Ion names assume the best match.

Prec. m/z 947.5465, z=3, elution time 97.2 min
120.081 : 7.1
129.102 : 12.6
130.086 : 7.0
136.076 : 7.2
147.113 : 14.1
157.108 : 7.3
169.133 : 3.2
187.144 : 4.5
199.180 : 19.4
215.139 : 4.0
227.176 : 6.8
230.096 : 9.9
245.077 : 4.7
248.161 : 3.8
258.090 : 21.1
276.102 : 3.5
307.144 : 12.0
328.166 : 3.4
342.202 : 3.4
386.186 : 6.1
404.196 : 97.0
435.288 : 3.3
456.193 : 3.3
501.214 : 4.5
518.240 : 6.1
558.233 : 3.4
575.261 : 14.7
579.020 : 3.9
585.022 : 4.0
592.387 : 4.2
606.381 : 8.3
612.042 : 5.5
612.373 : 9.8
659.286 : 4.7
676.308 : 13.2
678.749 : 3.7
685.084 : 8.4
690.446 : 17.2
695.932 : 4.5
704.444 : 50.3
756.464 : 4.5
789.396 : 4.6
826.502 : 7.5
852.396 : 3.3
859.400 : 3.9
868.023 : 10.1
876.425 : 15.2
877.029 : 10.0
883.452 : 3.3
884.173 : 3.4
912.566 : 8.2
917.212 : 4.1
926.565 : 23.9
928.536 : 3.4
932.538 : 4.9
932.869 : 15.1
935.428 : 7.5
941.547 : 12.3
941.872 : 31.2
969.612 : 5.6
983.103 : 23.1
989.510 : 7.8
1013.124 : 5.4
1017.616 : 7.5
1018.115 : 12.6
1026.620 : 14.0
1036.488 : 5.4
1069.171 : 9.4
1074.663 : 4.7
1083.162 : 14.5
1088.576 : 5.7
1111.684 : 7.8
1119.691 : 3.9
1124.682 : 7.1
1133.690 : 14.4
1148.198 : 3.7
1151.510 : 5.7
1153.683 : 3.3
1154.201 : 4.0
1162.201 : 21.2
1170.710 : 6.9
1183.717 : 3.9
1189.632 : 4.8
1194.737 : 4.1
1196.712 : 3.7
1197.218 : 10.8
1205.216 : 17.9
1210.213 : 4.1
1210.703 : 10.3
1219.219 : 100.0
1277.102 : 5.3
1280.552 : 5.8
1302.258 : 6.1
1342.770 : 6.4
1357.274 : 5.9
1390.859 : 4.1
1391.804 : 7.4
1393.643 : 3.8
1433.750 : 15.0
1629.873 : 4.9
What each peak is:
y1: 147.113
y2: 307.144
y3: 404.196
y4: 518.240
y5: 575.261
y6: 676.308
y7: 789.396
y8: 876.425
y9: 989.510
y10: 1088.576
y11: 1189.632
y13: 1433.750
y15: 1629.873
y25(2+): 1342.770
b7(2+): 435.288
b11(2+): 606.381
b13(2+): 704.444
b15(2+): 826.502
b16(2+): 877.029
b17(2+): 926.565
b18(2+): 983.103
b19(2+): 1026.620
b20(2+): 1083.162
b21(2+): 1133.690
b22(2+): 1162.201
b23(2+): 1219.219
y1-H2O: 129.102
y1-NH3: 130.086
y3-H2O: 386.186
y4-NH3: 501.214
y5-NH3: 558.233
y6-NH3: 659.286
y8-NH3: 859.400
b11-NH3: 1194.737
b13-NH3: 1390.859
b13-NH3(2+): 695.932
b16-H2O(2+): 868.023
b19-H2O(2+): 1017.616
b19-NH3(2+): 1018.115
b21-H2O(2+): 1124.682
b22-NH3(2+): 1153.683
b23-H2O(2+): 1210.213
b23-NH3(2+): 1210.703
prec-H2O(3+): 941.547
prec-NH3(3+): 941.872
internal LT-CO: 187.144
internal LT: 215.139
internal PC(cam)-CO: 230.096
internal PC(cam): 258.090
imm(F): 120.081
Leading candidate: RKLTLTRLASAPVPFTVLSLTGNPC(cam)K
Match confidence: very strong, 99%
Modified residues: carbamidomethylation on C25; Backbone bonds with an ion: 15 of 25; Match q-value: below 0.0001; Precursor neutral mass: 2839.618 Da; Order taken from the database: K2-R7, L8-A11, P12-V13, P14-F15

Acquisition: Proteolysis: trypsin. The measurements used Orbitrap Exploris 480 as the mass spectrometer and HCD for fragmentation.